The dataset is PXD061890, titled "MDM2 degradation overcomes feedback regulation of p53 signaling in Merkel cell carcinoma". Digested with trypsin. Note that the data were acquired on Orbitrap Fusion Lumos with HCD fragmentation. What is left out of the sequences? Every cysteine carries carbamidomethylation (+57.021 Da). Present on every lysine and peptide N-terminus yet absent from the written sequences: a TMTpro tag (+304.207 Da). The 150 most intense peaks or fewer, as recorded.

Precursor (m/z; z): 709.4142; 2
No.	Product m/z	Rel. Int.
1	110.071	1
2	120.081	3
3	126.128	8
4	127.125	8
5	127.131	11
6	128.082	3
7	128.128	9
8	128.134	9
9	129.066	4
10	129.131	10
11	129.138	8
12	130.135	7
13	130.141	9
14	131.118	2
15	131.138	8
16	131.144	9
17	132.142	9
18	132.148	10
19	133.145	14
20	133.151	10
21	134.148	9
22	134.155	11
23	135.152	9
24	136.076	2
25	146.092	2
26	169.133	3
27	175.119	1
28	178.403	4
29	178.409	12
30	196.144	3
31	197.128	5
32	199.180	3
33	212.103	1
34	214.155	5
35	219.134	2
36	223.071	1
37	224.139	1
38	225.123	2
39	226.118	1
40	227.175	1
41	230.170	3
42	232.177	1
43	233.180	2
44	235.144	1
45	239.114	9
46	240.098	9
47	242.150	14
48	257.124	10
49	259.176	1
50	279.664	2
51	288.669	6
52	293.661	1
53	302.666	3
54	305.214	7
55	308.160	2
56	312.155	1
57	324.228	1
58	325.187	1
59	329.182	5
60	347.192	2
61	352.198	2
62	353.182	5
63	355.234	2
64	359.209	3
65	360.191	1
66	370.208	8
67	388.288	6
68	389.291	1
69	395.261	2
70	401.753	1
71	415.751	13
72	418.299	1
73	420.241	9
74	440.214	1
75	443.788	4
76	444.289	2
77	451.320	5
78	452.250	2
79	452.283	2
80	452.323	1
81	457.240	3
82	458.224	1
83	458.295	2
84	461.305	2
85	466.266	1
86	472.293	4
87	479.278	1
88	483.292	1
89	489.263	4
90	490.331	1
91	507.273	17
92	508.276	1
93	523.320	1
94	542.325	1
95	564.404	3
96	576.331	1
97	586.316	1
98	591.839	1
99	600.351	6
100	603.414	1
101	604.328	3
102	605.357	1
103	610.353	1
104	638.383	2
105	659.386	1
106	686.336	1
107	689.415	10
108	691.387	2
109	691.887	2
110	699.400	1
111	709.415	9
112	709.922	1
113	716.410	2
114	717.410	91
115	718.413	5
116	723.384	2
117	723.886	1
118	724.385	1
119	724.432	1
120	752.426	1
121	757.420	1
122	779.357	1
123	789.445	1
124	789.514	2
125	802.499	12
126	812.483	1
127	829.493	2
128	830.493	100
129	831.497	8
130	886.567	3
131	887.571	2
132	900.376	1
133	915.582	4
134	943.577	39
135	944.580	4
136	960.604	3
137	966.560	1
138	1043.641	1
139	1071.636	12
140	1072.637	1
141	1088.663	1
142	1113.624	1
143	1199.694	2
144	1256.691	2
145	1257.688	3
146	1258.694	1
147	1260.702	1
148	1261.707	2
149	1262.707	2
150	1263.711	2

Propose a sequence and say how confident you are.
DSPLLLQQIS
Confidence in the match: very strong, 99%

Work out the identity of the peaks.
830.493 b5; 717.410 b4; 943.577 b6; 507.273 b2; 133.145 reporter; 242.150 int LQ; 802.499 a5; 1071.636 b7; 134.155 reporter; 127.131 reporter; 132.148 reporter; 129.131 reporter; 133.151 reporter; 689.415 a4; 257.124 int QQ; 132.142 reporter; 420.241 b1; 130.141 reporter; 128.128 reporter; 134.148 reporter; 128.134 reporter; 135.152 reporter; 709.415 prec++; 131.144 reporter; 126.128 reporter; 831.497 b5 M+1; 129.138 reporter; 370.208 int LQQ; 127.125 reporter; 131.138 reporter; 305.214 whole tag; 130.135 reporter; 329.182 y3-H2O; 718.413 b4 M+1; 214.155 int LQ-CO; 489.263 b2-H2O; 915.582 a6; 944.580 b6 M+1; 199.180 int LL-CO; 457.240 y4-H2O; 604.328 b3; 219.134 y2; 355.234 int LLQ; 1199.694 b8; 347.192 y3; 483.292 int LLQQ; 227.175 int LL; 812.483 b5-H2O; 586.316 b3-H2O; 699.400 b4-H2O; 479.278 a2; 1043.641 a7; 1072.637 b7 M+1; 709.922 prec++ M+1; 576.331 a3; 508.276 b2 M+1; 458.224 y4-NH3; 324.228 int PLL